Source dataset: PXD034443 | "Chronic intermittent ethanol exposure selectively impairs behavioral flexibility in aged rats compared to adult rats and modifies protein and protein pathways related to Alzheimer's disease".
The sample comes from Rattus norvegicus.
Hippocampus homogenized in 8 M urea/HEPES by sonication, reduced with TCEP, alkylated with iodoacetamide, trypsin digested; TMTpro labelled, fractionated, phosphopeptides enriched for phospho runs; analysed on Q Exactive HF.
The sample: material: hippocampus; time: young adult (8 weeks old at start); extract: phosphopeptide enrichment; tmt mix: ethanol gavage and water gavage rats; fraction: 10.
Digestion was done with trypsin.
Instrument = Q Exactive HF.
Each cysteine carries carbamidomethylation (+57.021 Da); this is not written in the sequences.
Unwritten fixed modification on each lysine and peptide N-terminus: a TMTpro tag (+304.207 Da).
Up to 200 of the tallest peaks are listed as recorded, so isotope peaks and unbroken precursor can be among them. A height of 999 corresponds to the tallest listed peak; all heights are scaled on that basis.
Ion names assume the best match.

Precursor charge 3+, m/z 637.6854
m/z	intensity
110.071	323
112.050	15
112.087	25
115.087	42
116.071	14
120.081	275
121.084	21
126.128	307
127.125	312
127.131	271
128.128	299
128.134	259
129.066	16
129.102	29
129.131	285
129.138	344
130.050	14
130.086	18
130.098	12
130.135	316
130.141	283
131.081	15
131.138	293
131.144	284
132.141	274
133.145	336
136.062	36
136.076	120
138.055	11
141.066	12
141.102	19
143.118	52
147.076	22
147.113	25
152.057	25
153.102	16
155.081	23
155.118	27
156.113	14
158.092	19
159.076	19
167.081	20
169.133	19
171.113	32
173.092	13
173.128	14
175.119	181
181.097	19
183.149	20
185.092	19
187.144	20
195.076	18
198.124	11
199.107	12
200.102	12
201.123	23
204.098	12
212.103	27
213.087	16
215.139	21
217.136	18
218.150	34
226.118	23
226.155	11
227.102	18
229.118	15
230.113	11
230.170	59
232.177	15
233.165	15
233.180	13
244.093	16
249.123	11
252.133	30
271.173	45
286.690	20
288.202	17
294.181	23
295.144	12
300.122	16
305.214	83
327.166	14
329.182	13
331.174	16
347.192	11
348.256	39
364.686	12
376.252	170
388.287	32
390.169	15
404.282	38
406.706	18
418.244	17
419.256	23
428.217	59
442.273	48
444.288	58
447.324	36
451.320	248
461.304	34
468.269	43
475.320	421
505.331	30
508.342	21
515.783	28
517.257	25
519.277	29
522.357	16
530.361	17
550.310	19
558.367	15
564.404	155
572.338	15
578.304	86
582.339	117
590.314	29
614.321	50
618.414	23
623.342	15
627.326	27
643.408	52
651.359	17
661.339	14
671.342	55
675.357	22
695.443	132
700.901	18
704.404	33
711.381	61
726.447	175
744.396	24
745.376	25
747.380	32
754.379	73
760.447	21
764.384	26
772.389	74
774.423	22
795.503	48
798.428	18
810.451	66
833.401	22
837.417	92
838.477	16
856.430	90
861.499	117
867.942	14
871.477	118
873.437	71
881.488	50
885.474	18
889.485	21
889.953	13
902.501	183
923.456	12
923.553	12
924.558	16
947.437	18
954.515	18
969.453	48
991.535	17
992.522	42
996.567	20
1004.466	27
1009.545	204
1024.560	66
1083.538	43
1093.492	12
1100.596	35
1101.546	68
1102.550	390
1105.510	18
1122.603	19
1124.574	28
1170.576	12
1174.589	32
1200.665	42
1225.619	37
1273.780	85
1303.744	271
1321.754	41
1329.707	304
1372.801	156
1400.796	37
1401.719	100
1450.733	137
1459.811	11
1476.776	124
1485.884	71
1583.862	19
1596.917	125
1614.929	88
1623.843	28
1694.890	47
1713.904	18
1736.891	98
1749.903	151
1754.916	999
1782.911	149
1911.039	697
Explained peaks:
112.087	Imm-R-NH3
120.081	Imm-F
121.084	Imm-F+i
126.128	tag reporter
127.125	tag reporter
127.131	tag reporter
128.128	tag reporter
128.134	tag reporter
129.131	tag reporter
129.138	tag reporter
130.135	tag reporter
130.141	tag reporter
131.138	tag reporter
131.144	tag reporter
132.141	tag reporter
133.145	tag reporter
158.092	y1-NH3
175.119	y1
271.173	y2-NH3
288.202	y2
305.214	tag ion
347.192	y5-H2O^2
418.244	y3-NH3
515.783	b6^2
558.367	b2
582.339	y4
711.381	y5
810.451	y6
881.488	y7
885.474	b5-NH3
902.501	b5
991.535	y8-H2O
992.522	y8-NH3
1009.545	y8
1124.574	y9
1200.665	b8
1225.619	y10
1329.707	b9
1450.733	y12
1476.776	b10
1623.843	b11
1911.039	parent
Match: RPQTDQAVEFFIR [0.99]
Modifications: only the fixed ones; Formula: C80[13C]7H136N22[15N]2O24; Calculated monoisotopic mass: 1910.0335 Da; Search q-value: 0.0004; Protein match: Small ArfGAP 1 (Smap1, A0ABK0L9X6); Position in protein: 210-222; Observed mass: 1910.034 Da; Order not shown by the fragments: none